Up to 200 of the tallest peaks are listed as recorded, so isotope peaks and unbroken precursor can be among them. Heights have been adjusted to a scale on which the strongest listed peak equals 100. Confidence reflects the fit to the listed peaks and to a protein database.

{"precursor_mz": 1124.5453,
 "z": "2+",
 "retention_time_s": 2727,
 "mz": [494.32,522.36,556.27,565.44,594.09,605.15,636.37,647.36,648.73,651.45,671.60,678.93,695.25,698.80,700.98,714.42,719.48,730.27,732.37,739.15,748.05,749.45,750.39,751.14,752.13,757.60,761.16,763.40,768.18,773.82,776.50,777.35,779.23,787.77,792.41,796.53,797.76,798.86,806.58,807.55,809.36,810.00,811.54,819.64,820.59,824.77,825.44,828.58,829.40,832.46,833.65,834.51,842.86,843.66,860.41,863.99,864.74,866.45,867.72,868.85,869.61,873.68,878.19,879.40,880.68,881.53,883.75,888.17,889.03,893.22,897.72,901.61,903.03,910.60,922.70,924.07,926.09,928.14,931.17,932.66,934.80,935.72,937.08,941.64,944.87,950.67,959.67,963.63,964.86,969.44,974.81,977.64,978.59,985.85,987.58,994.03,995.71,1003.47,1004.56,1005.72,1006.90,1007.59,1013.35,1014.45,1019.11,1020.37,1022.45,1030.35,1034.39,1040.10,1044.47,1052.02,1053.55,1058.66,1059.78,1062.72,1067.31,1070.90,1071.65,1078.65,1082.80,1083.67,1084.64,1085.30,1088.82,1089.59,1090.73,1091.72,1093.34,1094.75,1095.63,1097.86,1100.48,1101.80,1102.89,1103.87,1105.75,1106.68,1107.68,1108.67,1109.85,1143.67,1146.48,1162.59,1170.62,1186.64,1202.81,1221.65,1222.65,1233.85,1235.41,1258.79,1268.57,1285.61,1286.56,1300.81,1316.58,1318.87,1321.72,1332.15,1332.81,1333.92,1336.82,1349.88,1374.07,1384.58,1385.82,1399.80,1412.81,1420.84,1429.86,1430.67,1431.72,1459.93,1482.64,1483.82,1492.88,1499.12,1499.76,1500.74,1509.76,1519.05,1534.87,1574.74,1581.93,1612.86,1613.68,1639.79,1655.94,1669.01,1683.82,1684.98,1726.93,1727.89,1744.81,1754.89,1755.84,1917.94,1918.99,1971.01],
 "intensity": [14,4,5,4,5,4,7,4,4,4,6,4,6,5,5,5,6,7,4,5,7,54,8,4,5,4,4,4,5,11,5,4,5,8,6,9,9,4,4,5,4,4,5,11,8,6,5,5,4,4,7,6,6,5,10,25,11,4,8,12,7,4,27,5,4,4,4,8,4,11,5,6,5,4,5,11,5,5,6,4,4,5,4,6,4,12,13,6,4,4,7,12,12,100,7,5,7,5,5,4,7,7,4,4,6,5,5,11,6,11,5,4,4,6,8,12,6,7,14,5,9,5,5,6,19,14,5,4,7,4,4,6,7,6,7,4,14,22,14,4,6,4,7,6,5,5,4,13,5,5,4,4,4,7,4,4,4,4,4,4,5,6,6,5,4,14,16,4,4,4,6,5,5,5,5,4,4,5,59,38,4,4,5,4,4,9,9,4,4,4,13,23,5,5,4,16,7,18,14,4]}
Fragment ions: 985.85 = y18 2+, 1499.76 = b13, 749.45 = y7, 1500.74 = b13 iso1, 878.19 = b16 2+, 863.99 = y16 2+, 1917.94 = b17, 1754.89 = b16, 494.32 = y4, 1384.58 = b12, 1918.99 = b17 iso1, 1683.82 = b15, 959.67 = b17 2+, 1062.72 = y10, 1030.35 = b9, 1612.86 = b14, 1613.68 = b14 iso1, 750.39 = y7 iso1, 636.37 = y6, 1285.61 = b11, 1755.84 = b16 iso1, 963.63 = y9, 1186.64 = b10, 1482.64 = b13-NH3, 1332.81 = y12, 1286.56 = b11 iso1, 522.36 = b4, 1268.57 = b11-NH3, 565.44 = y5, 1483.82 = b13-NH3 iso1, 1013.35 = b9-NH3
Best candidate: YDNESGYSNRVVDLAAYIAK
Conf.: 0.99
Formula: C99H150N26O34; Monoisotopic mass: 2247.0808 Da; Error: -2.1 ppm; Matched intensity: 34%; Protein: Glyceraldehyde-3-phosphate dehydrogenase 1 (gapA, P09124); Location: 313-332; Organism: Bacillus subtilis; Cleavage: one end was not made by the enzyme; Order taken from the database: Y1-D2, N3-E4, S5-S8, I18-K20

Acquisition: Sample source (organism): Bacillus subtilis subsp. subtilis str. 168. Recorded for this sample: strain: 168 trp+; material: cells (intracellular proteins); extract: Lys-C digest; method: LTQ Orbitrap Elite, CID. Fragmented by CID. Fragment m/z values are accurate only to about 0.5.